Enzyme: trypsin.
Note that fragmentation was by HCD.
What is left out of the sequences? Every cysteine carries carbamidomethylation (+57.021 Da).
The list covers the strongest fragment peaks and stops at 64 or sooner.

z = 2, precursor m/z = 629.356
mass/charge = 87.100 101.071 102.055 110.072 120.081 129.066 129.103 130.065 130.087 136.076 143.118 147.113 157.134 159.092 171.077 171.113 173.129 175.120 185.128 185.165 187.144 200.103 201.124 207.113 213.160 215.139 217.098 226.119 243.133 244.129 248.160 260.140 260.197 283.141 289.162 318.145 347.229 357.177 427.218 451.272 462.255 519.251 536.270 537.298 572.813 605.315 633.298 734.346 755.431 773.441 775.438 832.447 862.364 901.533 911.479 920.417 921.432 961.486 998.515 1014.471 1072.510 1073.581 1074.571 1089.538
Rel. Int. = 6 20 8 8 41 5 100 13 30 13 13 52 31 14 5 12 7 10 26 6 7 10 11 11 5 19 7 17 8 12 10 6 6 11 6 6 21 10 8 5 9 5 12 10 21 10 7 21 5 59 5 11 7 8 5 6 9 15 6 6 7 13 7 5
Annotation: 147.113 -> y1 +K; 260.197 -> y2 +L; 347.229 -> y3 +S; 462.255 -> y4 +D; 773.441 -> y7 +PTL; 901.533 -> y8 +K; 451.272 -> y8(2+); 1073.581 -> y10 +GD; 537.298 -> y10(2+); 572.813 -> y11(2+) +A; 185.128 -> b2 +LA; 357.177 -> b4 +GD; 911.479 -> b9; 998.515 -> b10 +S; 129.103 -> y1-H2O; 130.087 -> y1-NH3; 755.431 -> y7-H2O; 157.134 -> a2; 427.218 -> internal PTLD
Sequence: LAGDKPTLDSLK
Certainty: almost certain, 99%
Chemical formula: C55H96N14O19 | Calculated monoisotopic mass: 1256.6976 Da | Matched intensity: 48% | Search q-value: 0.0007 | Order not fixed by the main ion series: G3-D4, P6-L8